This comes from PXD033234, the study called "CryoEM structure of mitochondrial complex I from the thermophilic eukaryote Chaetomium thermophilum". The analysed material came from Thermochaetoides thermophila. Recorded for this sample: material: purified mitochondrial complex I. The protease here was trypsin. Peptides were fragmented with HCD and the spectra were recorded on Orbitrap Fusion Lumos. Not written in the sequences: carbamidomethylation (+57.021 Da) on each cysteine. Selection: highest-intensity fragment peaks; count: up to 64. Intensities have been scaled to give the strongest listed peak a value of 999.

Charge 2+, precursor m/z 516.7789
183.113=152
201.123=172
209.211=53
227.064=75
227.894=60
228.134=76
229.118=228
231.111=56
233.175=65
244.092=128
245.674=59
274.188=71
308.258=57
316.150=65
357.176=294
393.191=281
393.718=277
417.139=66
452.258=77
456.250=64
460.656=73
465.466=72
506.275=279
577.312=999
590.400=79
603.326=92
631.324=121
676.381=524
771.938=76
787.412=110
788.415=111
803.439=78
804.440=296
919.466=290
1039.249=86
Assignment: LDQVAISMR
Certainty: very strong
Mods: none
Chemical formula: C43H77N13O14S
Calculated mass: 1031.5434 Da
Mass error: -0.1 ppm
Bond coverage: 6 of 8
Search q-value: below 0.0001
Annotated peaks: 393.191 = y3+, 506.275 = y4+, 577.312 = y5+, 676.381 = y6+, 804.440 = y7+, 919.466 = y8+, 229.118 = b2+, 357.176 = b3+, 456.250 = b4+, 787.412 = y7-NH3+, 393.718 = y7-H2O++, 201.123 = a2+, 228.134 = internal QV, 244.092 = internal DQ, 788.415 = y7-NH3+ iso1